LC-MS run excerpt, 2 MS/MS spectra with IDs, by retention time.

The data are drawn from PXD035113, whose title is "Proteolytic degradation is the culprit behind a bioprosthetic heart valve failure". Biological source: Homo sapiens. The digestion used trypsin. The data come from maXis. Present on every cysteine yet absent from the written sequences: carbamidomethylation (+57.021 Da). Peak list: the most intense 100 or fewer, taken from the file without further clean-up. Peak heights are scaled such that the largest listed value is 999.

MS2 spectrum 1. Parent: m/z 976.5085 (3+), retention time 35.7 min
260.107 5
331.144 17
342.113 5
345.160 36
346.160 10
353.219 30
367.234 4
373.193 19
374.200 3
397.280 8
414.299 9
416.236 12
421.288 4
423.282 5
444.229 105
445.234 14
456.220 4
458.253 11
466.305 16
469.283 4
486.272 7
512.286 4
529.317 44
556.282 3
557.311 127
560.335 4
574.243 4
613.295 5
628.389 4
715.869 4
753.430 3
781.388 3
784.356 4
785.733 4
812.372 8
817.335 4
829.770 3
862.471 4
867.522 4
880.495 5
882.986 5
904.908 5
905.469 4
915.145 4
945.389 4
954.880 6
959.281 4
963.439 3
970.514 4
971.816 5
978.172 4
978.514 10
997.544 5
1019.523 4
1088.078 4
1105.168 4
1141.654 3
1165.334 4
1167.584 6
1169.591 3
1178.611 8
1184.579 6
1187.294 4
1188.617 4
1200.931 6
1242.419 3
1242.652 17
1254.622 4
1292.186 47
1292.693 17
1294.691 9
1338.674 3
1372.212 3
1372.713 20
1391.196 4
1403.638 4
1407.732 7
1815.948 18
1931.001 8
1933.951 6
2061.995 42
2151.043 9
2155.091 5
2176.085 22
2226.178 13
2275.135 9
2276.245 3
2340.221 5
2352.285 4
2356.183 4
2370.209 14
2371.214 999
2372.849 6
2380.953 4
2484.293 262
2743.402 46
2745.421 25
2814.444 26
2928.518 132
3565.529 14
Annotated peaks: internal CV = 260.107; internal ACV = 331.144; b3 = 345.160; b3 13C = 346.160; internal CVL = 373.193; internal CVL 13C = 374.200; a4 = 416.236; b4 = 444.229; b4 13C = 445.234; a5 = 529.317; internal PVLMD = 556.282; b5 = 557.311; y12 2+ = 715.869; b7 = 753.430; prec-H2O 3+ = 970.514; b11 = 1169.591; y10-H2O = 1178.611; y22 2+ = 1242.652; y23 2+ = 1292.186; y23 2+ 13C = 1292.693; y24 2+ = 1372.212; b25 2+ = 1391.196; y25 2+ = 1407.732; y16 = 1815.948; y18 = 2061.995; y21 = 2371.214; y22 = 2484.293; y24 = 2743.402; y25 = 2814.444
Assignment: IACVLPVLMDGIQSHPQKPFYTVGEK
Match probability: 90%
Cleavages seen: 11 of 25
Measured neutral mass: 2926.504 Da

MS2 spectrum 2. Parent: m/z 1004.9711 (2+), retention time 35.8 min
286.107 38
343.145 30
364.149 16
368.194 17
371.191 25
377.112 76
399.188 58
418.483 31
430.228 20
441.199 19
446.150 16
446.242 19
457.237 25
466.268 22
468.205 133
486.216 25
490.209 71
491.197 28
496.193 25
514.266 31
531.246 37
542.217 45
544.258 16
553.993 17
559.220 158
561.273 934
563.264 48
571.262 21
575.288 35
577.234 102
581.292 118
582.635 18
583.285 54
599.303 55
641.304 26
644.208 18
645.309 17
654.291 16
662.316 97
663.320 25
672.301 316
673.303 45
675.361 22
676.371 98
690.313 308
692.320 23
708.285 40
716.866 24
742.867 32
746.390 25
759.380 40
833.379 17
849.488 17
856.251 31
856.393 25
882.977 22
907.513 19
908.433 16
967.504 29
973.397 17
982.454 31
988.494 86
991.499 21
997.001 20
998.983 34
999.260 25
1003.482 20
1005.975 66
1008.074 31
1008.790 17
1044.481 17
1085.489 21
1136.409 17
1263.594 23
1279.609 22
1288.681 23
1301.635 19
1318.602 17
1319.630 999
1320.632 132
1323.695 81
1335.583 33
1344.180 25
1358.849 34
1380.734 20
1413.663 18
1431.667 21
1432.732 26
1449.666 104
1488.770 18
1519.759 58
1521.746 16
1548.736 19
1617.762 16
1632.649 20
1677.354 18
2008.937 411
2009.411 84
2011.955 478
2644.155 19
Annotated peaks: b3 = 377.112; b4 = 490.209; b5-H2O = 559.220; y5 = 561.273; b5 = 577.234; b6-H2O = 672.301; b6-H2O 13C = 673.303; b6 = 690.313; y13 2+ = 716.866; b8-H2O = 856.393; y9 = 988.494; y12-H2O = 1301.635; y12 = 1319.630; y12 13C = 1320.632; b12 = 1335.583; b13-NH3 = 1431.667; y13 = 1432.732; y14 = 1519.759; prec = 2008.937
Assignment: TDCLSLPSFENAIPMGEK
Match probability: 90%
Cleavages seen: 7 of 17
Measured neutral mass: 2007.928 Da